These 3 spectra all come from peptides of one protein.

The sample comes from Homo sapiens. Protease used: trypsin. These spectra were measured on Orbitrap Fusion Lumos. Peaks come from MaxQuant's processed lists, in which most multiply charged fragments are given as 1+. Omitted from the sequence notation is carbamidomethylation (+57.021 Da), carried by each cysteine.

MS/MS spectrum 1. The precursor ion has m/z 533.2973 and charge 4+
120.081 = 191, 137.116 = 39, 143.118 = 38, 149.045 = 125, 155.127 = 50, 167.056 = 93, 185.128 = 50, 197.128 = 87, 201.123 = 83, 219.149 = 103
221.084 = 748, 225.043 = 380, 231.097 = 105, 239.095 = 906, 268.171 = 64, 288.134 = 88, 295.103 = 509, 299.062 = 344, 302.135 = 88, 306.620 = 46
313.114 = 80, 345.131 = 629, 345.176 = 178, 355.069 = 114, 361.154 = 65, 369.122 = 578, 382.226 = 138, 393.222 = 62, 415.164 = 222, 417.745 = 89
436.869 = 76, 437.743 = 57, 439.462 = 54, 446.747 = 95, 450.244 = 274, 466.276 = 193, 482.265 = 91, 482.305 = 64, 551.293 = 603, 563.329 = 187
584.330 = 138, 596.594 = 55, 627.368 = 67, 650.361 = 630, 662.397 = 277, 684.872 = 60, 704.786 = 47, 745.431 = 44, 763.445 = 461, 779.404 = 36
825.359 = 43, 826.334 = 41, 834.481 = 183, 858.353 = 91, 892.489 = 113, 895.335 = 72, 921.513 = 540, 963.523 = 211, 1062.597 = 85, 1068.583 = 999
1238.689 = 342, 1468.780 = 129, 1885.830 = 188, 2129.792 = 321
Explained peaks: y1 +R[Label:13C(6)15N(4)] 185.128 | y3 +HA 393.222 | y4 +G 450.244 | y5 +T 551.293 | y6 +V 650.361 | y8 +AL 834.481 | y8++ 417.745 | y9 +S 921.513 | y10 +F 1068.583 | y11++ +V 584.330 | y12 +A 1238.689 | y14 +TE 1468.780 | b4 466.276 | b5 +P 563.329 | b6 +V 662.397 | b7 +T 763.445 | b7++ 382.226 | b8 +E 892.489 | b8++ 446.747 | b9 +A 963.523 | b9++ 482.265 | b10 +V 1062.597 | b7-H2O 745.431 | b8-H2O++ 437.743 | int(PV) 197.128 | int(VT) 201.123 | int(TE) 231.097 | int(TEA) 302.135 | imm F 120.081
Proposed peptide: TK[Label:13C(6)15N(2)]DLPVTEAVFSALVTGHAR[Label:13C(6)15N(4)]
Conf.: 99%
Other candidates: none close

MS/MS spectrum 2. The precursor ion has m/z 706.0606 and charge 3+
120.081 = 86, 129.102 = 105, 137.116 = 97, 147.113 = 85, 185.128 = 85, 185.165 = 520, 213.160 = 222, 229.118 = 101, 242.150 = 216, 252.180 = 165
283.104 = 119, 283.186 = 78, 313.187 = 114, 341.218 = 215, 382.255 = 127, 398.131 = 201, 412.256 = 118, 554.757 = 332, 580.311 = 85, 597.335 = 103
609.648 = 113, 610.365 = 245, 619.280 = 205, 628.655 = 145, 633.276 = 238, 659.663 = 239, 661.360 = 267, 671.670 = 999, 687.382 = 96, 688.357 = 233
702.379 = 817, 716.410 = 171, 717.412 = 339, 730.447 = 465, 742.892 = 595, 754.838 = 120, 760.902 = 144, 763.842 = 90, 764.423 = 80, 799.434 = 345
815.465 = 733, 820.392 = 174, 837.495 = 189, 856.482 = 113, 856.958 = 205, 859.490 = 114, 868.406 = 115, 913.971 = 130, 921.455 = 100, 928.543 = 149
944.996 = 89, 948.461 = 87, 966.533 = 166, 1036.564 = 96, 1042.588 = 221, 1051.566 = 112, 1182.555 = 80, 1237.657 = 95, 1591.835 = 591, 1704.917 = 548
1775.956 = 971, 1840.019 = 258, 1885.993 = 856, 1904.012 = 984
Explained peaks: y2 +QK[Label:13C(6)15N(2)] 283.186 | y3 +V 382.255 | y5 +EV 610.365 | y7 +NI 837.495 | y8 +E 966.533 | y11 +GDV 1237.657 | y12++ +K[Label:13C(6)15N(2)] 687.382 | y13++ +M[Oxidation] 760.902 | y14 +A 1591.835 | y15 +L 1704.917 | y16 +A 1775.956 | y17 +Q 1904.012 | b2 +VI 213.160 | b3 +Q 341.218 | b4 +A 412.256 | b10 1051.566 | y1-H2O 137.116 | y17-CH4SO 1840.019 | y17-H2O 1885.993 | b13-H2O++ 688.357 | a2 185.165 | int(IQA) 313.187
Proposed peptide: VIQALAM[Oxidation]K[Label:13C(6)15N(2)]GDVENIEVVQK[Label:13C(6)15N(2)]
Conf.: 99%
Other candidates: none close

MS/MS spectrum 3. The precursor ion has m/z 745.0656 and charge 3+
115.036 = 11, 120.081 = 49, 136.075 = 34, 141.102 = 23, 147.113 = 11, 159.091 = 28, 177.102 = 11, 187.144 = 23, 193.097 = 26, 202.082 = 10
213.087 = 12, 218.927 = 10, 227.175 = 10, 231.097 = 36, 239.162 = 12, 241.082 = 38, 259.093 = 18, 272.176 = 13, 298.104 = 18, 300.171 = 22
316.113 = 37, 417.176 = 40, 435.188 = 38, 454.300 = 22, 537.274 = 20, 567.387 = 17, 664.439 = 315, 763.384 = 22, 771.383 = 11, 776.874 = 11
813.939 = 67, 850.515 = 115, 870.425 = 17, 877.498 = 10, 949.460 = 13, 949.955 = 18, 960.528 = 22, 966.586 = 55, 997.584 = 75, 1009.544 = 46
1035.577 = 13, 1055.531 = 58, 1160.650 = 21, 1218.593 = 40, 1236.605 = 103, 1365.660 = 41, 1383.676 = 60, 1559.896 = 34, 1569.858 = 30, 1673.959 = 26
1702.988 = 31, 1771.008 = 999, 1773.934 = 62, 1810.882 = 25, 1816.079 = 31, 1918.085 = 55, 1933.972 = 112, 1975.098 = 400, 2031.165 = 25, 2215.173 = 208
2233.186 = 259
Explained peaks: y4 454.300 | y5 +L 567.387 | y6 +P 664.439 | y7 +W 850.515 | y8 +F 997.584 | y9 +Y 1160.650 | y13 1673.959 | y14 +P 1771.008 | y15 +F 1918.085 | y16 +G 1975.098 | b2 +EE 259.093 | b3 +G 316.113 | b9++ 537.274 | b10 +Y 1236.605 | b11 +F 1383.676 | y14-NH3++ 877.498 | b2-H2O 241.082 | b3-H2O 298.104 | b9-H2O 1055.531 | b10-H2O 1218.593 | b11-H2O 1365.660 | b12-NH3++ 776.874 | a2 231.097 | p 2233.186 | int(LL) 227.175 | imm F 120.081 | imm Y 136.075 | imm W 159.091
Proposed peptide: EEGFPIR[Label:13C(6)15N(4)]PHYFWPLLVGR[Label:13C(6)15N(4)]
Conf.: 99%
Other candidates: none close

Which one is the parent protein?
Leucine-rich PPR motif-containing protein, mitochondrial (LRPPRC, P42704).

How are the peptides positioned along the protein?
TKDLPVTEAVFSALVTGHAR (225-244), EEGFPIRPHYFWPLLVGR (432-449), VIQALAMKGDVENIEVVQK (1145-1163).

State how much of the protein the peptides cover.
Sequence coverage is 4% (57 of 1394 residues).